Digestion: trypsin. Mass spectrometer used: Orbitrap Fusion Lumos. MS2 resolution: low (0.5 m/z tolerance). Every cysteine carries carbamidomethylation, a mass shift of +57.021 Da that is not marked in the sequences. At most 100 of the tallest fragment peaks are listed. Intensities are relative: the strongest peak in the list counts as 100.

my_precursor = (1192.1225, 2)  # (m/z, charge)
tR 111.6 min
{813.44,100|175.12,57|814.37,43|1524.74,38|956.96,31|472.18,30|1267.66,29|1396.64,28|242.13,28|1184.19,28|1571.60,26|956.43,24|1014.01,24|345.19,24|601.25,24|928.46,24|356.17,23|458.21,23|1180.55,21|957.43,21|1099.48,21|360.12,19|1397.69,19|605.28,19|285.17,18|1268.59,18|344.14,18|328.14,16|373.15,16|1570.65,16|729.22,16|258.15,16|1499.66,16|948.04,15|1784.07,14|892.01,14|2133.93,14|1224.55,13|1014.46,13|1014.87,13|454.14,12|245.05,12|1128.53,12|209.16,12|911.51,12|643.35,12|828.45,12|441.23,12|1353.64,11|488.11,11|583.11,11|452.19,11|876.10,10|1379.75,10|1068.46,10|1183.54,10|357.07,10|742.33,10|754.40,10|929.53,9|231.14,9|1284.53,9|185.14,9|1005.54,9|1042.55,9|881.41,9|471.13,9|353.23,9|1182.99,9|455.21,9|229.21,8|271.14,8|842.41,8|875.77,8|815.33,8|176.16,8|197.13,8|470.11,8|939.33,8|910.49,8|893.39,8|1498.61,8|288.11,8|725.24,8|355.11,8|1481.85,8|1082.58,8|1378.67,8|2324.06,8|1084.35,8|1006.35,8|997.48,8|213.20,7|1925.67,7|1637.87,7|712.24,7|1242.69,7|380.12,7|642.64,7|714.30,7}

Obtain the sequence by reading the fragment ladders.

The precursor appears at m/z 1192.1225 with charge 2+; its neutral mass is 2382.230 Da.

The y series is read from the C-terminus and starts from water plus a proton (19.018):
y1 175.12: +156.10 = R
y2 288.11: +112.99 = L/I
y3 345.19: +57.08 = G
y4 458.21: +113.02 = L/I
y5 605.28: +147.07 = F
y6 742.33: +137.05 = H
y7 813.44: +71.11 = A
y8 928.46: +115.02 = D
Spacing between the final y ion and MH+: 1454.78 = unidentified residues

Beginning at a proton (1.007), read the b ions from the N-terminus:
b 242.13: +241.12 = a gap that could be K/Q + L/I
b 472.18: +230.05 = a gap that could be D + D, or E + T, or M + V
b 601.25: +129.07 = E
b 729.22: +127.97 = K/Q
b 842.41: +113.19 = L/I
b 1099.48: +257.07 = a gap that could be A + W, or C(+57.02) + P, or E + K/Q, or R + T
b 1570.65: +471.17 = unidentified residues

Joining the ladders at b 1099.48 and y 928.46: 356.30 = unidentified residues

These singly charged ions give only part of the sequence: {241.12}{230.05}E(K/Q)L{257.07}{356.30}DAHFLGLR. I and L are not distinguished.

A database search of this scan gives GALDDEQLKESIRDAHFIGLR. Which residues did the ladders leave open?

GAL accounts for the 241.12 gap (calc. 241.143).
DD accounts for the 230.05 gap (calc. 230.054).
KE accounts for the 257.07 gap (calc. 257.138).
SIR accounts for the 356.30 gap (calc. 356.217).
Calculated mass 2382.229 Da; observed 2382.230 Da.

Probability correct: 99%
Marked peaks: 175.12 y1+, 242.13 b3+, 271.14 y2-NH3+, 288.11 y2+, 328.14 y3-NH3+, 345.19 y3+, 441.23 y4-NH3+, 454.14 b5-H2O+, 458.21 y4+, 472.18 b5+, 583.11 b6-H2O+, 601.25 b6+, 605.28 y5+, 643.35 y11++, 712.24 b7-NH3+, 725.24 y6-NH3+, 729.22 b7+, 742.33 y6+, 813.44 y7+, 814.37 y7+ iso1, 828.45 y14++, 842.41 b8+, 892.01 y15++, 910.49 y8-H2O+, 911.51 y8-NH3+, 928.46 y8+, 929.53 y8+ iso1, 956.96 y16++, 1014.01 y17++, 1082.58 b10-NH3+, 1099.48 b10+, 1128.53 y19++, 1182.99 parent-H2O++, 1267.66 y11-NH3+, 1268.59 y11-NH3+ iso1, 1524.74 y13-NH3+, 1570.65 b14+, 1637.87 y14-NH3+